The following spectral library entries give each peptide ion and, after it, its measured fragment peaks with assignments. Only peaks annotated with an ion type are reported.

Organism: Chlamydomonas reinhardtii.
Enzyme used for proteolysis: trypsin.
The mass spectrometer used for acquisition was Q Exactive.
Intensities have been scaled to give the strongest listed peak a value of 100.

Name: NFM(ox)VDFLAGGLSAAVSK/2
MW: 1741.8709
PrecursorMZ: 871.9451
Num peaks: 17
391.143 14 b3-H2O+
409.157 33 b3+
491.205 18 b4-NH3+
562.328 23 y6+
623.238 28 b5+
741.395 21 y15++
770.327 13 b6+
789.447 100 y9+
819.416 18 b7-CH4SO+
860.493 76 y10+
865.393 22 b7-H2O+
937.420 18 b8-NH3+
954.430 19 b8+
973.568 28 y11+
1181.581 22 b11+
1235.651 54 y13+
1334.753 16 y14+
Estimated probability: 0.99